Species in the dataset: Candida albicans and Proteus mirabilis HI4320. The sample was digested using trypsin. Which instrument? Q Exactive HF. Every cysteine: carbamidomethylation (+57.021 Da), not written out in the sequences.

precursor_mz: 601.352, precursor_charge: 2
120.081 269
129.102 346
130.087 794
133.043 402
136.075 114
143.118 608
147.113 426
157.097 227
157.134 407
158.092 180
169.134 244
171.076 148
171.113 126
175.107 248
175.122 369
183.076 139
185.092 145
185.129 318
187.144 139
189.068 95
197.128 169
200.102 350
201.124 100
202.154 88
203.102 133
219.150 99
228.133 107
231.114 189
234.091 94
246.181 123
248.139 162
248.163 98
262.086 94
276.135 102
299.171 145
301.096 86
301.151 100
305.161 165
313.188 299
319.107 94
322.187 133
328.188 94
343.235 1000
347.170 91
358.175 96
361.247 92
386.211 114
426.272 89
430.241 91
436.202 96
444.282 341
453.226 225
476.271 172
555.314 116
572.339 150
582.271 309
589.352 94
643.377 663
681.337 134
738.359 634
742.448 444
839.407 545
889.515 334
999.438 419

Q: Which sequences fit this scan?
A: LAQFVAQTPVK
Confidence in the match: firm, 99%

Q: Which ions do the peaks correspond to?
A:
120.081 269 [immonium F]
129.102 346 [y1-H2O]
130.087 794 [y1-NH3]
133.043 402 [?]
136.075 114 [?]
143.118 608 [?]
147.113 426 [y1]
157.097 227 [?]
157.134 407 [a2]
158.092 180 [?]
169.134 244 [?]
171.076 148 [?]
171.113 126 [?]
175.107 248 [?]
175.122 369 [?]
183.076 139 [?]
185.092 145 [?]
185.129 318 [b2]
187.144 139 [?]
189.068 95 [?]
197.128 169 [?]
200.102 350 [?]
201.124 100 [?]
202.154 88 [?]
203.102 133 [?]
219.150 99 [?]
228.133 107 [?]
231.114 189 [?]
234.091 94 [?]
246.181 123 [y2]
248.139 162 [?]
248.163 98 [?]
262.086 94 [?]
276.135 102 [?]
299.171 145 [int(VAQ)]
301.096 86 [?]
301.151 100 [int(AQT)]
305.161 165 [?]
313.188 299 [b3]
319.107 94 [?]
322.187 133 [?]
328.188 94 [?]
343.235 1000 [y3]
347.170 91 [int(AQF)]
358.175 96 [?]
361.247 92 [?]
386.211 114 [?]
426.272 89 [y4-H2O]
430.241 91 [?]
436.202 96 [?]
444.282 341 [y4]
453.226 225 [?]
476.271 172 [?]
555.314 116 [y5-NH3]
572.339 150 [y5]
582.271 309 [?]
589.352 94 [?]
643.377 663 [y6]
681.337 134 [?]
738.359 634 [?]
742.448 444 [y7]
839.407 545 [?]
889.515 334 [y8]
999.438 419 [?]
Probable co-eluting peptide: TTCTGVEMFR, charge 2, m/z 601.27; its peaks: b2 203.102, y2 322.187, y3 453.226, y4 582.271, y5 681.337, y6 738.359, y7 839.407, y8 999.438